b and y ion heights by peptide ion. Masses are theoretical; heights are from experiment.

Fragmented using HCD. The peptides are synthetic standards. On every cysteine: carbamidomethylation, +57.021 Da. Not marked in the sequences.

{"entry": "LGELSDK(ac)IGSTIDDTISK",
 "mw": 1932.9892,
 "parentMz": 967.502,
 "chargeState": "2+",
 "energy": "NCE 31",
 "peaks": [[147.113, 4.0, "y1"], [171.113, 13.0, "b2"], [234.145, 17.0, "y2"], [300.155, 46.0, "b3"], [347.229, 7.0, "y3"], [413.239, 8.0, "b4"], [448.277, 14.0, "y4"], [500.271, 3.0, "b5"], [563.304, 13.0, "y5"], [615.298, 7.0, "b6"], [678.330, 16.0, "y6"], [785.404, 17.0, "b7"], [791.415, 7.0, "y7"], [892.462, 14.0, "y8"], [898.488, 8.0, "b8"], [955.509, 1.0, "b9"], [979.494, 15.0, "y9"], [1036.516, 100.0, "y10"], [1149.600, 42.0, "y11"], [1319.705, 13.0, "y12"], [1434.732, 13.0, "y13"], [1521.764, 22.0, "y14"], [1634.848, 1.0, "y15"]]}

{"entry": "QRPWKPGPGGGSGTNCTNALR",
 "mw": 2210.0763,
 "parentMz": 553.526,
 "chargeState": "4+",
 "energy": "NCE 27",
 "peaks": [[175.119, 18.5, "y1"], [285.167, 12.3, "b2"], [287.669, 6.2, "y5²⁺"], [288.203, 16.9, "y2"], [359.240, 35.4, "y3"], [367.684, 18.5, "y6²⁺"], [424.706, 9.2, "y7²⁺"], [455.234, 6.2, "b14³⁺"], [473.283, 95.4, "y4"], [475.230, 6.2, "y8²⁺"], [493.248, 23.1, "b15³⁺"], [503.740, 6.2, "y9²⁺"], [546.592, 18.5, "b16³⁺"], [547.256, 12.3, "y10²⁺"], [568.299, 6.2, "b4"], [574.331, 100.0, "y5"], [603.312, 15.4, "b12²⁺"], [631.823, 60.0, "b13²⁺"], [641.967, 9.2, "b19³⁺"], [682.347, 96.9, "b14²⁺"], [734.361, 55.4, "y6"], [739.368, 73.8, "b15²⁺"], [819.384, 12.3, "b16²⁺"], [822.400, 7.7, "y17²⁺"], [848.404, 13.8, "y7"]]}

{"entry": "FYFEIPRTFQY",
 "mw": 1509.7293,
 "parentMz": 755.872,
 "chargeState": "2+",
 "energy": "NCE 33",
 "peaks": [[182.081, 4.0, "y1"], [311.139, 41.0, "b2"], [458.207, 10.0, "b3"], [587.250, 9.0, "b4"], [714.357, 3.0, "y5"], [811.410, 100.0, "y6"], [924.494, 28.0, "y7"], [1053.536, 32.0, "y8"], [1054.536, 11.0, "b8"], [1200.605, 60.0, "y9"], [1201.604, 25.0, "b9"], [1329.663, 2.0, "b10"], [1363.668, 3.0, "y10"]]}

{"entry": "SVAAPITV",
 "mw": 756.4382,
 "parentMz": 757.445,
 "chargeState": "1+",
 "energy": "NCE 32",
 "peaks": [[187.108, 20.0, "b2"], [219.134, 47.0, "y2"], [258.145, 84.0, "b3"], [329.182, 17.0, "b4"], [426.235, 12.0, "b5"], [429.271, 100.0, "y4"], [500.308, 10.0, "y5"]]}

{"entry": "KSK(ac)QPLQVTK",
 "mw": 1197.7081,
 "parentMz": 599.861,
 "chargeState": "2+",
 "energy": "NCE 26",
 "peaks": [[147.113, 50.0, "y1"], [216.134, 5.0, "b2"], [248.160, 100.0, "y2"], [347.229, 28.0, "y3"], [362.721, 6.0, "b6²⁺"], [386.240, 7.0, "b3"], [426.751, 17.0, "b7²⁺"], [475.287, 16.0, "y4"], [476.285, 19.0, "b8²⁺"], [514.298, 32.0, "b4"], [526.809, 23.0, "b9²⁺"], [535.814, 16.0, "y9²⁺"], [685.424, 100.0, "y6"], [724.435, 26.0, "b6"], [813.483, 8.0, "y7"], [852.494, 57.0, "b7"], [951.562, 93.0, "b8"], [983.588, 20.0, "y8"], [1052.610, 43.0, "b9"], [1070.620, 90.0, "y9"]]}

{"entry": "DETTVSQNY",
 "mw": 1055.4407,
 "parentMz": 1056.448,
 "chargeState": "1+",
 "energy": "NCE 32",
 "peaks": [[182.081, 16.7, "y1"], [245.077, 100.0, "b2"], [296.124, 74.1, "y2"], [346.124, 37.0, "b3"], [424.183, 3.7, "y3"], [447.172, 22.2, "b4"], [511.215, 13.0, "y4"], [546.241, 13.0, "b5"], [633.273, 5.6, "b6"]]}

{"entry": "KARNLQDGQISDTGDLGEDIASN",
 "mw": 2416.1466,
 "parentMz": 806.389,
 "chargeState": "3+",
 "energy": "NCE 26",
 "peaks": [[133.061, 14.0, "y1"], [220.093, 16.0, "y2"], [291.130, 7.0, "y3"], [506.270, 8.0, "b9²⁺"], [562.812, 12.0, "b10²⁺"], [606.328, 2.0, "b11²⁺"], [663.842, 7.0, "b12²⁺"], [714.365, 3.0, "b13²⁺"], [742.876, 3.0, "b14²⁺"], [800.390, 35.0, "b15²⁺"], [826.453, 6.0, "b7"], [856.932, 25.0, "b16²⁺"], [885.442, 13.0, "b17²⁺"], [949.964, 15.0, "b18²⁺"], [1007.477, 100.0, "b19²⁺"], [1064.019, 23.0, "b20²⁺"], [1099.538, 23.0, "b21²⁺"], [1124.617, 3.0, "b10"], [1143.054, 5.0, "b22²⁺"], [1326.676, 2.0, "b12"]]}

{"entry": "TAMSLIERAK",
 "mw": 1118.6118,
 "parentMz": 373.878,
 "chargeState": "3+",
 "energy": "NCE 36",
 "peaks": [[147.113, 12.2, "y1"], [173.092, 26.8, "b2"], [218.150, 7.3, "y2"], [308.692, 7.3, "y5²⁺"], [365.235, 3.7, "y6²⁺"], [374.251, 28.1, "y3"], [408.751, 3.7, "y7²⁺"], [487.260, 2.4, "b9²⁺"], [503.294, 73.2, "y4"], [616.378, 100.0, "y5"], [729.462, 34.2, "y6"], [816.494, 75.6, "y7"]]}